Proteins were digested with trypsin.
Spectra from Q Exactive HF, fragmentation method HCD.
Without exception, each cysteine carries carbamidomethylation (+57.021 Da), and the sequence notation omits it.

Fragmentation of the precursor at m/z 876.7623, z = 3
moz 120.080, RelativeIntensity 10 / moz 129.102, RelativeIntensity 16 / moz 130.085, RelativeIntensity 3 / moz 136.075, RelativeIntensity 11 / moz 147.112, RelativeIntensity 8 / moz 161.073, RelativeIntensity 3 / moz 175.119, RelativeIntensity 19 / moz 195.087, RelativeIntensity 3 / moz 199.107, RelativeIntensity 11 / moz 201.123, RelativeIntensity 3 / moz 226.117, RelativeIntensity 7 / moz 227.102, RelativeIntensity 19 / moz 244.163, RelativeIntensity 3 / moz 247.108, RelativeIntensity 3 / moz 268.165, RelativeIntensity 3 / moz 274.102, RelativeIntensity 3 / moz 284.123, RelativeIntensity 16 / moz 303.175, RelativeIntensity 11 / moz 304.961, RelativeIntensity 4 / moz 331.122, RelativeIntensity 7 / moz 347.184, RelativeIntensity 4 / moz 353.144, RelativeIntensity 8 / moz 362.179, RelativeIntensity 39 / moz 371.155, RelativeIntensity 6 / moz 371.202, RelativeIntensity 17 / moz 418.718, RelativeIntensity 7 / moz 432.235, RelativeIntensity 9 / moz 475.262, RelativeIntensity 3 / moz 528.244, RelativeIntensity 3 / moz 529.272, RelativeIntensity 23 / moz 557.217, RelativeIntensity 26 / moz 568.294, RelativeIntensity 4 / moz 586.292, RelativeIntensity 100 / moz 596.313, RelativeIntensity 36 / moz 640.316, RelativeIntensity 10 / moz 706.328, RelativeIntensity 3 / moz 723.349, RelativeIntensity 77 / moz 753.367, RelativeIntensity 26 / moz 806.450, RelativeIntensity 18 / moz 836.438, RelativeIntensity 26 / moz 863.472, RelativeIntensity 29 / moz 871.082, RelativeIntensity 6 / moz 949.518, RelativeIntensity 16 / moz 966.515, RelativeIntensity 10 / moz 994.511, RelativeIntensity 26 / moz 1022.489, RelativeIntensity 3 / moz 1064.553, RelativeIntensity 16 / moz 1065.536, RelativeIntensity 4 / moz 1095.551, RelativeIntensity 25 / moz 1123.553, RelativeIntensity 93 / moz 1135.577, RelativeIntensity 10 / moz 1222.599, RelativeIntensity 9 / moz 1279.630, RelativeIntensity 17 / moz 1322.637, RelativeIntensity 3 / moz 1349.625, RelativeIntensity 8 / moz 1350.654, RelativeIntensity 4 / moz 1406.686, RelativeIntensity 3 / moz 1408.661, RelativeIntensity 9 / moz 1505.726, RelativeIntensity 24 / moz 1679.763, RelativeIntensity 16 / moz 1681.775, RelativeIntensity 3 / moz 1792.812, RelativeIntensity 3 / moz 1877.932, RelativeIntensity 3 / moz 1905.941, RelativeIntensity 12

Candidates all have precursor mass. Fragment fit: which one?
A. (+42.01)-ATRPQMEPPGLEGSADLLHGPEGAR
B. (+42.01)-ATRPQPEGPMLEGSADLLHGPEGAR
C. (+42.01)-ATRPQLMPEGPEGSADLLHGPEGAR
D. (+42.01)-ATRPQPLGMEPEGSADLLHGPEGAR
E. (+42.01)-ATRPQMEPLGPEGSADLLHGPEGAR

(+42.01)-ATRPQPLGMEPEGSADLLHGPEGAR, labeled D. Number of matched b and y ions: 23 for A, 24 for B, 26 for C, 31 for D and 26 for E.

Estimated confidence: high
Fragment ions:
- y(1)+, 175.119
- int HG, 195.087
- int EP-CO, 199.107
- b(4)-NH3++, 226.117
- int EP, 227.102
- int PLG, 268.165
- int EGS, 274.102
- int PEG, 284.123
- y(3)+, 303.175
- int GSAD, 331.122
- b(6)++, 347.184
- y(7)++, 362.179
- int PEGS, 371.155
- b(3)+, 371.202
- y(8)++, 418.718
- b(8)++, 432.235
- y(9)++, 475.262
- int PLGME, 528.244
- y(5)+, 529.272
- int PEGSAD, 557.217
- y(11)++, 568.294
- y(6)+, 586.292
- b(5)+, 596.313
- y(13)++, 640.316
- y(7)-NH3+, 706.328
- y(7)+, 723.349
- y(15)++, 753.367
- b(7)+, 806.450
- y(8)+, 836.438
- b(8)+, 863.472
- prec-NH3+++, 871.082
- y(9)+, 949.518
- a(9)+, 966.515
- b(9)+, 994.511
- y(10)+, 1064.553
- a(10)+, 1095.551
- b(10)+, 1123.553
- y(11)+, 1135.577
- y(12)+, 1222.599
- y(13)+, 1279.630
- b(12)+, 1349.625
- b(13)+, 1406.686
- y(14)+, 1408.661
- y(15)+, 1505.726
- b(16)+, 1679.763
- a(18)+, 1877.932
- b(18)+, 1905.941